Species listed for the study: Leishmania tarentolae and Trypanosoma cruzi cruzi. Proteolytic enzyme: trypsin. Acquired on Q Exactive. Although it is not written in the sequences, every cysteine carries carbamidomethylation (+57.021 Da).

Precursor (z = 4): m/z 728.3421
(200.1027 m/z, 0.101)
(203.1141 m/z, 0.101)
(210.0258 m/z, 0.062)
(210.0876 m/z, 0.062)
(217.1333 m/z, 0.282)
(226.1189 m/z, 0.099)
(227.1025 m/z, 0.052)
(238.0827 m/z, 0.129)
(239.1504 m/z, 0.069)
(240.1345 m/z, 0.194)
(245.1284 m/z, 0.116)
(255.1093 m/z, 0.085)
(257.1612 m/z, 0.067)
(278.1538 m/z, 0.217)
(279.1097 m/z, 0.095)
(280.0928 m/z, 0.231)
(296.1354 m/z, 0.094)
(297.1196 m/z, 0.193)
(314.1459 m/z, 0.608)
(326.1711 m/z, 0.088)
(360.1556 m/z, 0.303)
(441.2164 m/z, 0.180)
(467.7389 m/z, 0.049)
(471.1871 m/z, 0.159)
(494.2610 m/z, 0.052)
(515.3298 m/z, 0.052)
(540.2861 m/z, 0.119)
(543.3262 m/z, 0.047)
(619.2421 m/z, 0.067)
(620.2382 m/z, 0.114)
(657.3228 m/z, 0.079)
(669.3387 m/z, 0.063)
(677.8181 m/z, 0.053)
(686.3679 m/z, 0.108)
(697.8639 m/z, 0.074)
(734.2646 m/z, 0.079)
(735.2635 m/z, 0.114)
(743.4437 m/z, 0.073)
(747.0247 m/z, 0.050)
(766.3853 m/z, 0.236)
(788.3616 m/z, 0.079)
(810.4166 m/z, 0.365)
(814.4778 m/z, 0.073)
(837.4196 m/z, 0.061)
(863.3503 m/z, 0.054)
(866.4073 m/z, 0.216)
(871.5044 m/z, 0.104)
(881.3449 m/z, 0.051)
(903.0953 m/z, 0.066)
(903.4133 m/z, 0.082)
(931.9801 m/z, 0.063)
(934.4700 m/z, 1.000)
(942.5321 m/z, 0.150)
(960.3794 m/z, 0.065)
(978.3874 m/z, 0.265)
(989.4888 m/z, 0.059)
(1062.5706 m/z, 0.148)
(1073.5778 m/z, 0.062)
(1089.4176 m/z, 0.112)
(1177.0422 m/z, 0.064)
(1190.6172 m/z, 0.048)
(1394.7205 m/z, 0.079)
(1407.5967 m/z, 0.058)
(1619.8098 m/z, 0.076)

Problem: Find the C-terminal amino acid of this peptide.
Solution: It is lysine (K).

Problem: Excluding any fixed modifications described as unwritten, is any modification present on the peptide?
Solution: No.

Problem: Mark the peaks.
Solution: 934.4700: y8, 314.1459: b3, 810.4166: y14++, 360.1556: int PFD, 217.1333: int PF-CO, 766.3853: y6, 278.1538: y2, 866.4073: y22+++, 297.1196: b3-NH3, 441.2164: y3, 1062.5706: y9, 540.2861: y4, 245.1284: int PF, 620.2382: int PFDME, 735.2635: int PFDMED, 200.1027: int AQ, 226.1189: int QP, 296.1354: b3-H2O, 326.1711: int PEV, 657.3228: int PAPEVY, 1394.7205: y12, 1619.8098: y14, 697.8639: y12++, 257.1612: int QK, 1177.0422: y20++, 669.3387: y5, 931.9801: y16++, 837.4196: y7, 989.4888: y17++, 494.2610: int PAPEV, 227.1025: int PE, 467.7389: y8++, 1190.6172: y10

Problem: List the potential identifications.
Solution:
1) NAQPFDMEDKDPQGFQKPAPEVYMK (high)

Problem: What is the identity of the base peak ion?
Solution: m/z 934.4700: y8, the last 8 residues (PAPEVYMK), charge 1+.

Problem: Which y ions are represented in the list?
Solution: y2, y3, y4, y5, y6, y7, y8, y9, y10, y12, y14, y16, y17, y20 and y22.